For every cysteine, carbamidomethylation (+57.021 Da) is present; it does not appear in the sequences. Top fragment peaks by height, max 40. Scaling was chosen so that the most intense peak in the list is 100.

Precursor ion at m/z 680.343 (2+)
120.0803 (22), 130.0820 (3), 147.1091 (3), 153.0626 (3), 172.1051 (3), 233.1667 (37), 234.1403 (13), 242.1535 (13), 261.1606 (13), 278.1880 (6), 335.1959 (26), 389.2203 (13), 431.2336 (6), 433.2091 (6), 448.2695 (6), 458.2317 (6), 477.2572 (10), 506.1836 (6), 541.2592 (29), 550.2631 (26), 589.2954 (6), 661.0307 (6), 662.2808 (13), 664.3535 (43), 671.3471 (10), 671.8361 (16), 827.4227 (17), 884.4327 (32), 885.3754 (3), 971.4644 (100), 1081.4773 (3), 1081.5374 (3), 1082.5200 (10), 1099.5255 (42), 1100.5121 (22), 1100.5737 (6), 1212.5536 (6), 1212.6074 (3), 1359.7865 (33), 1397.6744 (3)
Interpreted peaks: 234.1403 (y(2) +SK), 335.1959 (y(3) +T), 448.2695 (y(4) +I), 664.3535 (y(6) +SE), 827.4227 (y(7) +Y), 884.4327 (y(8) +G), 971.4644 (y(9) +S), 1099.5255 (y(10) +Q), 550.2631 (y(10)^2), 1212.6074 (y(11) +L), 261.1606 (b(2) +FL), 389.2203 (b(3) +Q), 1081.5374 (y(10)-H2O), 1082.5200 (y(10)-NH3), 541.2592 (y(10)-H2O^2), 458.2317 (b(4)-H2O), 233.1667 (a(2)), 671.3471 (precursor-H2O^2), 671.8361 (precursor-NH3^2), 120.0803 (imm F)
Leading candidate: FLQSGYSEITSK (0.99)
Mods: none; Formula: C61H94N14O21; Monoisotopic mass: 1358.6718 Da; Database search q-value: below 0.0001; Observed mass: 1358.671 Da; Residues whose order the peaks leave open: S7-E8, S11-K12

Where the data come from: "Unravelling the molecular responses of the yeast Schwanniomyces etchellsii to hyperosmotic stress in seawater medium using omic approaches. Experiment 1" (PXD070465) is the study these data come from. The sample: organism: Schwanniomyces etchellsii; strain: CECT 11406; material: yeast cells. Proteins were proteolysed with trypsin. Acquisition was done on TripleTOF 6600+.